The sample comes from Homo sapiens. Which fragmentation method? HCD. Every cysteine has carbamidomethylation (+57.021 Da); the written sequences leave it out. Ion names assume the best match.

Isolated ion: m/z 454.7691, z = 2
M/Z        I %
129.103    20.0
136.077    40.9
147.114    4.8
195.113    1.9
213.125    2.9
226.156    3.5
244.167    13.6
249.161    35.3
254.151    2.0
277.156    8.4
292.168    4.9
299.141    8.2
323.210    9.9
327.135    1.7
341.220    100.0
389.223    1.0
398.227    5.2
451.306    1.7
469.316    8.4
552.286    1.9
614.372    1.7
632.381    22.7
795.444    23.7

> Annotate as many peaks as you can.
129.10: y(1)-H2O
136.08: imm Y
147.11: y(1)
195.11: int PP
226.16: y(2)-H2O
244.17: y(2)
249.16: a(2)
277.16: b(2)
292.17: int YK
299.14: int YY-CO
323.21: y(3)-H2O
327.14: int YY
341.22: y(3)
389.22: int YKP
398.23: y(6)++
451.31: y(4)-H2O
469.32: y(4)
552.29: int YYKP
632.38: y(5)
795.44: y(6)

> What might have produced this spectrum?
IYYKPPK
Reliability: 0.99

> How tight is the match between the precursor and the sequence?
Calculation gives m/z 454.7656, hence an error of +7.6 ppm.

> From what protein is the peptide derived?
Leukocyte-associated immunoglobulin-like receptor 1 (LAIR1, Q6GTX8), residues 102 to 108.